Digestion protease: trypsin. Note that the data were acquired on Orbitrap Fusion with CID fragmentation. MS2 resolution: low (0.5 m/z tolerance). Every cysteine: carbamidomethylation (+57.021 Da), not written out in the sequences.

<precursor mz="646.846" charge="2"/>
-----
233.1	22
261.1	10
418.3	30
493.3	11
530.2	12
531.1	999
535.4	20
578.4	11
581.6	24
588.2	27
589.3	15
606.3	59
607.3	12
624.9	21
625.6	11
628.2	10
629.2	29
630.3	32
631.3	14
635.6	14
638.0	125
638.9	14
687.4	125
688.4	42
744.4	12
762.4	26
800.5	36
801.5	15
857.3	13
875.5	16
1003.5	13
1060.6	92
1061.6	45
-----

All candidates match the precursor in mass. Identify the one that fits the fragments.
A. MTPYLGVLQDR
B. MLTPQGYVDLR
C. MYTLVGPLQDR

Result: A, MTPYLGVLQDR.

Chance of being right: 0.99
Explained peaks: b2 = 233.1; y3 = 418.3; b4 = 493.3; y9²⁺ = 531.1; y10²⁺ = 581.6; b5-H2O = 588.2; b5 = 606.3; b5 isotope = 607.3; y5 = 630.3; y5 isotope = 631.3; parent-H2O²⁺ = 638.0; y6 = 687.4; y6 isotope = 688.4; b7-H2O = 744.4; b7 = 762.4; y7 = 800.5; y7 isotope = 801.5; b8 = 875.5; y9 = 1060.6; y9 isotope = 1061.6